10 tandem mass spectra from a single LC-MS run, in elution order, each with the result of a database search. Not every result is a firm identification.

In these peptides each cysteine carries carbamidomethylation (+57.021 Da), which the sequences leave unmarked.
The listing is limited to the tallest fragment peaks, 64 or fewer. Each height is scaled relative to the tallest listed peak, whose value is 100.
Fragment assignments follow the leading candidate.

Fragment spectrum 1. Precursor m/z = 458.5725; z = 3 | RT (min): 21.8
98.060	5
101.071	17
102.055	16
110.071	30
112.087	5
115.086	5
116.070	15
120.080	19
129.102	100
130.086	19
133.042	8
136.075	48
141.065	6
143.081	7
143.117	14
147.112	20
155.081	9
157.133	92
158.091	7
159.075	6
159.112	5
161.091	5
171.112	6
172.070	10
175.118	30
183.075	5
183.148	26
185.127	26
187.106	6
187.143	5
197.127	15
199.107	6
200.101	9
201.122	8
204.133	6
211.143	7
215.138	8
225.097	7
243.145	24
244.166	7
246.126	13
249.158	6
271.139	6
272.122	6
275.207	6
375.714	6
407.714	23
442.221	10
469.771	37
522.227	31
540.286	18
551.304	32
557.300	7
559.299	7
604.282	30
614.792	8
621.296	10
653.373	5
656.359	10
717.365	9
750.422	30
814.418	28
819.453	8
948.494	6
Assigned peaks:
* 112.087 = immonium R-NH3
* 129.102 = y1-H2O
* 130.086 = y1-NH3
* 136.075 = immonium Y
* 147.112 = y1
* 522.227 = b4
* 559.299 = y5
* 621.296 = b5
* 656.359 = y6
Leading candidate: RSYDVPPPTVDK
Confidence: 90%
Modifications: none | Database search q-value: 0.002 | Source protein: Phosphoglycerate mutase (PGAM_6, B7FU06) | Precursor neutral mass: 1372.696 Da | Stretches of unproven order: R1-D4, P8-D11

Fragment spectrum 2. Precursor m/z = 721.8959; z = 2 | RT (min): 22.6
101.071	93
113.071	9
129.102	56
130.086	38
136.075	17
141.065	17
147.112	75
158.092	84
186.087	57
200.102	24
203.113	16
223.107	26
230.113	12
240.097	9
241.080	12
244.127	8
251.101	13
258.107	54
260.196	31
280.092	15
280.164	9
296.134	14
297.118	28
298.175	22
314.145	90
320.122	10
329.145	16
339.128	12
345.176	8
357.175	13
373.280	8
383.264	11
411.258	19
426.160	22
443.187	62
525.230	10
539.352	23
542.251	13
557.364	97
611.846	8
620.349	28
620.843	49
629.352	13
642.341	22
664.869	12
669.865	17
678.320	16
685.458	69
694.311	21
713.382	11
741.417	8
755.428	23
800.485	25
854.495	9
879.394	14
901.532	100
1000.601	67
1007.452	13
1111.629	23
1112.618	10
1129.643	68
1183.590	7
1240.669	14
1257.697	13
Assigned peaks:
* 101.071 = immonium Q
* 129.102 = y1-H2O
* 130.086 = y1-NH3
* 147.112 = y1
* 158.092 = a2
* 186.087 = b2
* 200.102 = int(AQ)
* 230.113 = int(QE-CO)
* 240.097 = int(QE-H2O)
* 244.127 = int(DK)
* 258.107 = int(QE)
* 260.196 = y2
* 280.164 = int(PSL-H2O)
* 296.134 = b3-H2O
* 297.118 = b3-NH3
* 298.175 = int(PSL)
* 314.145 = b3
* 329.145 = int(AQE)
* 345.176 = int(TDK)
* 357.175 = int(QEV)
* 373.280 = y3
* 411.258 = int(PSLI)
* 426.160 = b4-NH3
* 443.187 = b4
* 525.230 = b5-NH3
* 539.352 = y5-H2O
* 542.251 = b5
* 557.364 = y5
* 620.349 = y11-H2O^2+
* 620.843 = y11-NH3^2+
* 629.352 = y11^2+
* 664.869 = y12^2+
* 685.458 = y6
* 713.382 = p-NH3^2+
* 800.485 = y7
* 901.532 = y8
* 1000.601 = y9
* 1111.629 = y10-H2O
* 1112.618 = y10-NH3
* 1129.643 = y10
* 1183.590 = b11
* 1240.669 = y11-NH3
* 1257.697 = y11
Leading candidate: NAQEVTDKPSLIK
Confidence: 99%
Modifications: none | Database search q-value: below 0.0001 | Source protein: transketolase (PHATRDRAFT_29260, B7G5R3) | Precursor neutral mass: 1441.777 Da | Stretches of unproven order: P9-S10

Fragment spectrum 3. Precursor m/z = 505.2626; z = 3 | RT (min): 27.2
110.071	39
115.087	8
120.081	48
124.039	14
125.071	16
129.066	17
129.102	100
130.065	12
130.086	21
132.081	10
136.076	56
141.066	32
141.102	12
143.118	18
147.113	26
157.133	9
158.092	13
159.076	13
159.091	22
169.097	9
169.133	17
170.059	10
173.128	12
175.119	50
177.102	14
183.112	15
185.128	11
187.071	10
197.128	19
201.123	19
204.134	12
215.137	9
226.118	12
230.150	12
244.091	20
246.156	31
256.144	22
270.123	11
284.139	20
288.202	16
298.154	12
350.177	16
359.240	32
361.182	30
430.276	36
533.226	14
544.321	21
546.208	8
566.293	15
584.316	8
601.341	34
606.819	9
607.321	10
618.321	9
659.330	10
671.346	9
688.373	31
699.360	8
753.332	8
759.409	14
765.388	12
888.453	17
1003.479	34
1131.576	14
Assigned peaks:
* 158.092 = y1-NH3
* 159.091 = immonium W
* 169.133 = a2
* 175.119 = y1
* 197.128 = b2
* 246.156 = y2
* 359.240 = y3
* 430.276 = y4
* 544.321 = y5
* 566.293 = y11^2+
* 584.316 = y6-NH3
* 601.341 = y6
* 659.330 = y12^2+
* 671.346 = y7-NH3
* 688.373 = y7
* 759.409 = y8
* 888.453 = y9
* 1003.479 = y10
* 1131.576 = y11
Leading candidate: VPWKDEASGNAIAR
Confidence: 99%
Modifications: none | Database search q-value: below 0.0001 | Source protein: Uncharacterized protein (PTTT1_LOCUS21, A0A8J9RY30) | Precursor neutral mass: 1512.766 Da | Stretches of unproven order: V1-P2

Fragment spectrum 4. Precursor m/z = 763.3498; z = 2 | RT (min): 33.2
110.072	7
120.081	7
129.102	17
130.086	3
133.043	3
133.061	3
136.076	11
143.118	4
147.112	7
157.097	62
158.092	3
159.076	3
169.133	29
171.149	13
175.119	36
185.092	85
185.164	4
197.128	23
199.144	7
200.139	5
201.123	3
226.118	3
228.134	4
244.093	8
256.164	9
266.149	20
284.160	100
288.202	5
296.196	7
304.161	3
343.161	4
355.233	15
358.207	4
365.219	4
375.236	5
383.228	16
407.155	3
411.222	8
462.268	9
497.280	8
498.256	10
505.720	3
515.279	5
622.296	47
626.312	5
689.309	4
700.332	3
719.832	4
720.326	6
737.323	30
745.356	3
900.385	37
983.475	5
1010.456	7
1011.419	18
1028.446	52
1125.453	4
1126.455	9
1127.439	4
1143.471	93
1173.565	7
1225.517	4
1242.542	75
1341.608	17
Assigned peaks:
* 133.043 = immonium C(cam)
* 136.076 = immonium Y
* 157.097 = a2
* 158.092 = y1-NH3
* 169.133 = int(PV-CO)
* 171.149 = int(VV-CO)
* 175.119 = y1
* 185.092 = b2
* 197.128 = int(PV)
* 199.144 = int(VV)
* 201.123 = int(SI)
* 244.093 = int(DQ)
* 256.164 = a3
* 266.149 = b3-H2O
* 284.160 = b3
* 288.202 = y2
* 296.196 = int(PVV)
* 343.161 = int(VDQ)
* 355.233 = a4
* 358.207 = y3-NH3
* 365.219 = b4-H2O
* 375.236 = y3
* 383.228 = b4
* 407.155 = int(DQY)
* 411.222 = int(PVVD)
* 462.268 = y4
* 498.256 = b5
* 505.720 = y8-H2O^2+
* 622.296 = y5
* 626.312 = b6
* 719.832 = y12^2+
* 737.323 = y6
* 900.385 = y7
* 1011.419 = y8-NH3
* 1028.446 = y8
* 1125.453 = y9-H2O
* 1126.455 = y9-NH3
* 1143.471 = y9
* 1225.517 = y10-NH3
* 1242.542 = y10
* 1341.608 = y11
Leading candidate: SPVVDQYDCSSIR
Confidence: 99%
Modifications: only the fixed ones | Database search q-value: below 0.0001 | Source protein: Coumaryl-coa ligase (CCL1, B7FT13) | Precursor neutral mass: 1524.685 Da | Stretches of unproven order: none

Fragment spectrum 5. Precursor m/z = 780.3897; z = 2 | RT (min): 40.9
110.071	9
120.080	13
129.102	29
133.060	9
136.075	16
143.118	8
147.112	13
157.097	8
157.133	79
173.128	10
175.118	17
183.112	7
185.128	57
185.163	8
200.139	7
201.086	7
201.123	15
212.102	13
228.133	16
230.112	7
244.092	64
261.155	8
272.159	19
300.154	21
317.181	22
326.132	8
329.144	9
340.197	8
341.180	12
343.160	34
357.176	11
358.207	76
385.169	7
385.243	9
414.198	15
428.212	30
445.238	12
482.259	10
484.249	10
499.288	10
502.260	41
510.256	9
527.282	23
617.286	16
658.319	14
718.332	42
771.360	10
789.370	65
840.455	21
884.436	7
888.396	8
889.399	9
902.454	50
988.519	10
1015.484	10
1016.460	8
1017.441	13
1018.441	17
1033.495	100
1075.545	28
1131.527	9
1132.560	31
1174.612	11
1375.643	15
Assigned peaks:
* 129.102 = y1-H2O
* 147.112 = y1
* 157.133 = a2
* 185.128 = b2
* 200.139 = int(QV-CO)
* 212.102 = int(PN)
* 228.133 = int(QV)
* 244.092 = int(DQ)
* 261.155 = y2
* 272.159 = a3
* 300.154 = b3
* 340.197 = y3-H2O
* 341.180 = y3-NH3
* 343.160 = int(DQV)
* 357.176 = int(IDQ)
* 358.207 = y3
* 428.212 = b4
* 445.238 = y4
* 484.249 = y5-H2O
* 499.288 = a5
* 502.260 = y5
* 510.256 = b5-NH3
* 527.282 = b5
* 617.286 = y6
* 658.319 = b6
* 718.332 = y7
* 771.360 = y8-H2O
* 789.370 = y8
* 884.436 = y9-H2O
* 902.454 = y9
* 1015.484 = y10-H2O
* 1016.460 = y10-NH3
* 1033.495 = y10
* 1132.560 = y11
* 1375.643 = y13
Leading candidate: AIDQVMLATDGSPNK
Confidence: 99%
Modifications: none | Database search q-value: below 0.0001 | Precursor neutral mass: 1558.765 Da | Stretches of unproven order: A1-I2

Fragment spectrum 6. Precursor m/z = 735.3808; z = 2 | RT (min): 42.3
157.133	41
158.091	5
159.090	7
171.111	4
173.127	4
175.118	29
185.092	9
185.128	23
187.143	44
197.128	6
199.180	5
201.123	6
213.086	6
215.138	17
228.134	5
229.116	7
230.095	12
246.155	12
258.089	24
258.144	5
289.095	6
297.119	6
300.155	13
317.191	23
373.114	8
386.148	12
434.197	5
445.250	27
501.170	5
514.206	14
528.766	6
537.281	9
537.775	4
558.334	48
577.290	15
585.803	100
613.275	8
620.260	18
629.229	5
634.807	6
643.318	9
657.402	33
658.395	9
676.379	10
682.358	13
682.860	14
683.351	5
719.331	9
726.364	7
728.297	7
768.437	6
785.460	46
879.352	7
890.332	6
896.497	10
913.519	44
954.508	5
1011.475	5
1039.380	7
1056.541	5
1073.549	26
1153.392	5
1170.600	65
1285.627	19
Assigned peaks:
* 157.133 = a2
* 158.091 = y1-NH3
* 175.118 = y1
* 185.092 = int(DP-CO)
* 185.128 = b2
* 201.123 = int(ID-CO)
* 213.086 = int(DP)
* 228.134 = int(QV)
* 229.116 = int(ID)
* 230.095 = int(PC-CO)
* 246.155 = y2
* 258.089 = int(PC)
* 289.095 = int(CQ)
* 300.155 = b3
* 317.191 = y3
* 373.114 = int(DPC)
* 386.148 = int(PCQ)
* 445.250 = y4
* 514.206 = int(PCQQ)
* 528.766 = y9-NH3^2+
* 537.281 = y9^2+
* 558.334 = y5
* 577.290 = y10-NH3^2+
* 585.803 = y10^2+
* 613.275 = int(PCQQV)
* 634.807 = y11-NH3^2+
* 643.318 = y11^2+
* 657.402 = y6
* 768.437 = y7-NH3
* 785.460 = y7
* 896.497 = y8-NH3
* 913.519 = y8
* 1073.549 = y9
* 1170.600 = y10
* 1285.627 = y11
Leading candidate: AIDPCQQVLQAAR
Confidence: 99%
Modifications: only the fixed ones | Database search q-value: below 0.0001 | Source protein: Isochorismatase-like domain-containing protein (PTTT1_LOCUS8311, A0A8J9X1Y0) | Precursor neutral mass: 1468.747 Da | Stretches of unproven order: A1-I2

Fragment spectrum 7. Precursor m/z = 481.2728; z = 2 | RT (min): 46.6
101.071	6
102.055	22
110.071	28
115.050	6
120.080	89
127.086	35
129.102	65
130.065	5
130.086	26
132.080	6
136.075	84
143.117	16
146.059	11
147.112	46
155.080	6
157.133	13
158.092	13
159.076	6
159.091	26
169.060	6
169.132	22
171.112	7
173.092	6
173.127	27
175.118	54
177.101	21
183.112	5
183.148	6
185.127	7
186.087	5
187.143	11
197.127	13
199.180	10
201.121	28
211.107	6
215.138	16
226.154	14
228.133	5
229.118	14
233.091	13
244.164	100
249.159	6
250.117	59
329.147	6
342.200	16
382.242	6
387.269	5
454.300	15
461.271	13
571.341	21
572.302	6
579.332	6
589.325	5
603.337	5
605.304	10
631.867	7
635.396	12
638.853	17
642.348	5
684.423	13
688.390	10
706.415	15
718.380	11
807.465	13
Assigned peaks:
* 129.102 = y1-H2O
* 130.086 = y1-NH3
* 136.075 = immonium Y
* 147.112 = y1
* 226.154 = y2-H2O
* 244.164 = y2
* 250.117 = a2
* 342.200 = int(IDL)
* 571.341 = y5
* 684.423 = y6
* 718.380 = b6
Leading candidate: NYIDLVPK
Confidence: 95%
Modifications: none | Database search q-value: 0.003 | Source protein: Dynamin GTPase (DYN1, B7G3L7) | Precursor neutral mass: 960.531 Da | Stretches of unproven order: N1-Y2, D4-V6

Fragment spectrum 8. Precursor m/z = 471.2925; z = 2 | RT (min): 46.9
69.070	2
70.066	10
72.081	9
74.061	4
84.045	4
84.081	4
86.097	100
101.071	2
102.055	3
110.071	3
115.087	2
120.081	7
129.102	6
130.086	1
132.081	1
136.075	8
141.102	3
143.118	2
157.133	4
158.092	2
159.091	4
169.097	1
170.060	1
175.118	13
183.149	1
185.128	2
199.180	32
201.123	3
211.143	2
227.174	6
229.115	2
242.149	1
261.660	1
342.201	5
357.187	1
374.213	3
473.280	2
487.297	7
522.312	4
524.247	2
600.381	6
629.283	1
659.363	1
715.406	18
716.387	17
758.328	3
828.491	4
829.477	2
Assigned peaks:
* 84.045 = immonium Q-NH3
* 86.097 = immonium L/I
* 101.071 = immonium Q
* 158.092 = y1-NH3
* 175.118 = y1
* 199.180 = a2
* 201.123 = int(LD-CO)
* 227.174 = b2
* 229.115 = int(LD)
* 242.149 = int(IQ)
* 342.201 = b3
* 357.187 = y3-NH3
* 374.213 = y3
* 487.297 = y4
* 600.381 = y5
* 715.406 = y6
* 828.491 = y7
Leading candidate: LLDIIQAR
Confidence: 99%
Modifications: none | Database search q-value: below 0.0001 | Source protein: Cyclin-dependent kinase 2 homolog (PTTT1_LOCUS46187, A0A8J9X7J1) | Precursor neutral mass: 940.570 Da | Stretches of unproven order: Q6-A7

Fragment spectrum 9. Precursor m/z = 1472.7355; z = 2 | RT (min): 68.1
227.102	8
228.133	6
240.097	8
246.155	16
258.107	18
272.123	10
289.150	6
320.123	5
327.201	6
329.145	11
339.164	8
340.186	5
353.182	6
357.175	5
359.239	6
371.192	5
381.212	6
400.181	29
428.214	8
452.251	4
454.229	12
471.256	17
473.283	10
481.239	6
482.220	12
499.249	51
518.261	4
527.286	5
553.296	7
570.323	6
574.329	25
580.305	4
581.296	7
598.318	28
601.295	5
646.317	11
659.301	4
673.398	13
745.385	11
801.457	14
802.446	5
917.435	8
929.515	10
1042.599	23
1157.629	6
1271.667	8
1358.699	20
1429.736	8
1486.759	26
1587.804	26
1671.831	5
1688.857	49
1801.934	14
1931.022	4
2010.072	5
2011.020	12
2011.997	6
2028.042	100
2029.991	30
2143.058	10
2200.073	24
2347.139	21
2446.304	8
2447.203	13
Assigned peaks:
* 227.102 = int(PE)
* 228.133 = int(QV)
* 240.097 = int(EQ-H2O)
* 246.155 = y2
* 258.107 = int(EQ)
* 272.123 = b3
* 320.123 = int(FGD)
* 327.201 = int(QVV)
* 329.145 = int(AEQ)
* 339.164 = int(EQV-H2O)
* 340.186 = int(PEI)
* 357.175 = int(EQV)
* 359.239 = y3
* 400.181 = b4
* 428.214 = int(AEQV)
* 471.256 = a5
* 473.283 = y4
* 481.239 = b5-H2O
* 482.220 = b5-NH3
* 499.249 = b5
* 570.323 = a6
* 574.329 = y5
* 580.305 = b6-H2O
* 581.296 = b6-NH3
* 598.318 = b6
* 673.398 = y6
* 745.385 = b7
* 801.457 = y7
* 917.435 = b9
* 929.515 = y8
* 1042.599 = y9
* 1157.629 = y10
* 1271.667 = y11
* 1358.699 = y12
* 1429.736 = y13
* 1486.759 = y14
* 1587.804 = y15
* 1671.831 = y16-NH3
* 1688.857 = y16
* 1801.934 = y17
* 2011.020 = y19-NH3
* 2028.042 = y19
* 2143.058 = y20
* 2200.073 = y21
* 2347.139 = y22
Leading candidate: AAEQVVFGDPEITTGASNDLQQVTNIAR
Confidence: 99%
Modifications: none | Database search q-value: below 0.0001 | Source protein: ATP-dependent zinc metalloprotease FtsH (ftsH, A0A6B9XNC3) | Precursor neutral mass: 2943.456 Da | Stretches of unproven order: A1-E3, P10-E11, A27-R28

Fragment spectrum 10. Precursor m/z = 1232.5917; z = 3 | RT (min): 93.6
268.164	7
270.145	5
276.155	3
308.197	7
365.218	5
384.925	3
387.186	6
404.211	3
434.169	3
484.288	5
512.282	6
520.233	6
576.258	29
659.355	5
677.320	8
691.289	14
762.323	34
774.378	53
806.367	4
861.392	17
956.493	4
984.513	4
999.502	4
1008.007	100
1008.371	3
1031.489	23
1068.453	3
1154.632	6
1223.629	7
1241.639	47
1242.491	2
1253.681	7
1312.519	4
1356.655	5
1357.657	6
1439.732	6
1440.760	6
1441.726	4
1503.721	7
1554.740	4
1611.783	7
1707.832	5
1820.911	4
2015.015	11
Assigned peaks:
* 268.164 = int(PLG)
* 270.145 = b3-H2O
* 276.155 = y2
* 308.197 = int(PPL)
* 365.218 = int(PPLG)
* 387.186 = y3-NH3
* 404.211 = y3
* 434.169 = int(ATNM[+15.9949])
* 512.282 = int(PPLGF)
* 576.258 = y5
* 659.355 = int(PPLGFF)
* 691.289 = y6
* 762.323 = y7
* 861.392 = y8
* 999.502 = y19-NH3^2+
* 1008.007 = y19^2+
* 1031.489 = y10
* 1068.453 = b10
* 1223.629 = y12-H2O
* 1241.639 = y12
* 1312.519 = b12
* 1356.655 = y13
* 1357.657 = y13 M+1
* 1503.721 = y14
* 1707.832 = y16
* 1820.911 = y17
* 2015.015 = y19
Leading candidate: TSVATNM[+15.9949]AFEDELGAQPPLGFFDPLGLVADGDQEK
Confidence: 75%
Could also be: TSVATNM[+15.9949]AFENELGAQPPLGFFDPLGLVADGDQEK picked at isotope +1 [15%]
Precursor neutral mass: 3694.753 Da

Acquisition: Species of origin: Phaeodactylum tricornutum. Recorded for this sample: material: cells. For digestion, trypsin was used. The instrument used was Q Exactive Plus.